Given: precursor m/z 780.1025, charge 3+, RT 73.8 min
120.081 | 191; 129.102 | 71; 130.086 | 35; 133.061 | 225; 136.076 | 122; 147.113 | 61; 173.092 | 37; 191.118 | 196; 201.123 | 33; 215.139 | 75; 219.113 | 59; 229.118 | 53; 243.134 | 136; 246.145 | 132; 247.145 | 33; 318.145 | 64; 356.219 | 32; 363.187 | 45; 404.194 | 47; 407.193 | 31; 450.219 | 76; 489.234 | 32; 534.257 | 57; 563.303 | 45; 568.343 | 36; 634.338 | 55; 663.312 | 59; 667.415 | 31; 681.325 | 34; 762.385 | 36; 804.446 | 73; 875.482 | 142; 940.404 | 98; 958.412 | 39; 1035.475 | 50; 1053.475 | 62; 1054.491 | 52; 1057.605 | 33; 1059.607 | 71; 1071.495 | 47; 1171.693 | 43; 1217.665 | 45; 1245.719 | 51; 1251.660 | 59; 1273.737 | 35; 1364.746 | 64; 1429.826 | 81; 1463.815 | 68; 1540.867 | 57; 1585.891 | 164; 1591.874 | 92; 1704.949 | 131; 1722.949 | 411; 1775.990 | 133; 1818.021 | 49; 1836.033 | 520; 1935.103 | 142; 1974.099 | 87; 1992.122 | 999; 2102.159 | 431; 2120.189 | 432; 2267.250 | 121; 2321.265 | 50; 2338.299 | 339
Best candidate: AFQGVIHNIRDLVAGLALSSEK
How sure: confident
Theoretical neutral mass: 2337.2805 Da; Precursor mass error: +2.2 ppm; Cleavages seen: 17 of 21; Order not shown by the fragments: N8-D11, S20-E21
Fragment matches:
120.081  immonium F
129.102  y1-H2O
130.086  y1-NH3
147.113  y1
173.092  y3-H2O 2+
191.118  a2
201.123  int LS
219.113  b2
229.118  int DL
363.187  y3
404.194  b4
450.219  y4
563.303  y5
634.338  y6
804.446  y8
875.482  y9
1251.660  b11
1364.746  b12
1463.815  b13
1585.891  y15
1591.874  b15
1704.949  b16
1722.949  y16
1775.990  b17
1818.021  y17-H2O
1836.033  y17
1935.103  y18
1974.099  y19-H2O
1992.122  y19
2102.159  y20-H2O
2120.189  y20
2267.250  y21
2338.299  prec

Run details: The digesting enzyme was trypsin. Mass spectrometer: Orbitrap Exploris 480.